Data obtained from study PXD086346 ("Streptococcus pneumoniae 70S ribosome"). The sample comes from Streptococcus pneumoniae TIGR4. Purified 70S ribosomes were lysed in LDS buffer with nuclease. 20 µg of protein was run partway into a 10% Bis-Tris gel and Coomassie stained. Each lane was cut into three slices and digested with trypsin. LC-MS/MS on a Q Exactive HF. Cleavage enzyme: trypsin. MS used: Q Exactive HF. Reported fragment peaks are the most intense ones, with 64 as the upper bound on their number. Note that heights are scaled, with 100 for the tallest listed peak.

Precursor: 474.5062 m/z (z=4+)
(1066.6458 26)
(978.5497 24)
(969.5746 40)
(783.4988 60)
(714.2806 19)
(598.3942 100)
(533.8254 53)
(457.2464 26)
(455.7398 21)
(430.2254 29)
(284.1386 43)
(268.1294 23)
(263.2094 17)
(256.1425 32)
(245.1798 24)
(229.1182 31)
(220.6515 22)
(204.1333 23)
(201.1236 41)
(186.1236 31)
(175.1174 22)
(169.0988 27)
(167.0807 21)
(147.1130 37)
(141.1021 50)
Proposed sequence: KGHEVSVLAGIPNYPEGK
Chance of being right: 0.90
Lower-ranked matches: -
PTMs: none | Precursor error: +0.4 ppm | Intensity explained: 20% | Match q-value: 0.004 | Taxon: Streptococcus pneumoniae | Residues whose order the peaks leave open: K1-G2, H3-G10, I11-Y14, P15-E16
Annotated peaks: {"147.1130": "y1+", "169.0988": "b2-NH3+", "186.1236": "b2+", "204.1333": "y2+", "430.2254": "y4+", "978.5497": "b10+"}